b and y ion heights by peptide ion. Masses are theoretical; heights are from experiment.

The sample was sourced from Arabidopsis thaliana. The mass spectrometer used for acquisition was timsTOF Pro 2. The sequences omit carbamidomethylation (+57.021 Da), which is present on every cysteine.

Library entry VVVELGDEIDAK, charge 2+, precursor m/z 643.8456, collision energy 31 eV
[
(298.213, 78) [b(3)];
(427.255, 70) [b(4)];
(446.261, 100) [y(4)];
(540.339, 48) [b(5)];
(575.304, 92) [y(5)];
(690.330, 65) [y(6)];
(747.352, 78) [y(7)];
(860.436, 44) [y(8)];
(989.479, 69) [y(9)];
(1088.547, 43) [y(10)]
]

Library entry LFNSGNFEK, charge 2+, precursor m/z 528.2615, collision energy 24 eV
[
(375.203, 45) [b(3)];
(462.235, 42) [b(4)];
(537.267, 49) [y(4)];
(594.288, 61) [y(5)];
(681.320, 100) [y(6)];
(795.363, 64) [y(7)];
(942.432, 42) [y(8)]
]

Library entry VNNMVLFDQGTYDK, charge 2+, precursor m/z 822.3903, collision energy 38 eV
[
(328.162, 92) [b(3)];
(459.202, 72) [b(4)];
(558.270, 56) [b(5)];
(583.272, 100) [y(5)];
(711.331, 73) [y(6)];
(826.358, 53) [y(7)];
(973.426, 87) [y(8)];
(1086.510, 72) [y(9)];
(1185.579, 43) [y(10)];
(1316.619, 34) [y(11)]
]

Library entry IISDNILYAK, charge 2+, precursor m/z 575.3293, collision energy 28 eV
[
(494.297, 72) [y(4)];
(543.277, 100) [b(5)];
(656.361, 76) [b(6)];
(721.424, 68) [y(6)];
(836.451, 6) [y(7)];
(923.483, 63) [y(8)];
(1036.567, 30) [y(9)]
]

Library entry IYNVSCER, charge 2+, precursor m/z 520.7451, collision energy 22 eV
[
(391.198, 35) [b(3)];
(464.192, 28) [y(3)];
(490.266, 31) [b(4)];
(551.224, 57) [y(4)];
(650.293, 32) [y(5)];
(764.336, 100) [y(6)];
(866.371, 44) [b(7)];
(927.399, 54) [y(7)]
]

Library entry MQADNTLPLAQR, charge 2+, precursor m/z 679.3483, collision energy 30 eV
[
(303.178, 87) [y(2)];
(560.213, 16) [b(5)];
(584.352, 73) [y(5)];
(661.261, 74) [b(6)];
(697.436, 77) [y(6)];
(912.526, 42) [y(8)];
(1027.553, 100) [y(9)];
(1098.590, 43) [y(10)]
]

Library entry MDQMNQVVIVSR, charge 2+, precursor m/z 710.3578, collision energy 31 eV
[
(375.133, 42) [b(3)];
(474.303, 85) [y(4)];
(573.372, 87) [y(5)];
(620.217, 100) [b(5)];
(672.440, 81) [y(6)];
(748.275, 49) [b(6)];
(914.542, 54) [y(8)];
(1045.582, 6) [y(9)];
(1059.496, 43) [b(9)]
]

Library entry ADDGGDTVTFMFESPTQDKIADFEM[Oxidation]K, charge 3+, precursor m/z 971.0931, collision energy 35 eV
[
(531.168, 46) [b(6)];
(632.216, 12) [b(7)];
(731.284, 61) [b(8)];
(756.323, 53) [y(6)];
(832.332, 56) [b(9)];
(966.940, 39) [y(16)^2];
(1040.474, 79) [y(17)^2];
(1078.478, 30) [b(20)^2];
(1090.998, 100) [y(18)^2];
(1110.441, 17) [b(11)];
(1191.056, 41) [y(20)^2];
(1248.569, 53) [y(21)^2];
(1363.104, 38) [y(24)^2]
]

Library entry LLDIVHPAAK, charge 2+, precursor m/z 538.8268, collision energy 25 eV
[
(342.202, 100) [b(3)];
(386.240, 65) [y(4)];
(523.299, 26) [y(5)];
(554.355, 85) [b(5)];
(622.367, 59) [y(6)];
(691.414, 52) [b(6)];
(735.451, 43) [y(7)];
(850.478, 94) [y(8)];
(859.504, 54) [b(8)];
(930.541, 46) [b(9)];
(963.562, 48) [y(9)]
]

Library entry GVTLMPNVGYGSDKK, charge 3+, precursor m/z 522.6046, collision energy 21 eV
[
(275.208, 35) [y(2)];
(477.267, 28) [y(4)];
(532.772, 56) [y(10)^2];
(534.288, 47) [y(5)];
(598.292, 77) [y(11)^2];
(654.834, 51) [y(12)^2];
(697.352, 46) [y(6)];
(705.358, 100) [y(13)^2];
(754.373, 52) [y(7)];
(1064.537, 26) [y(10)]
]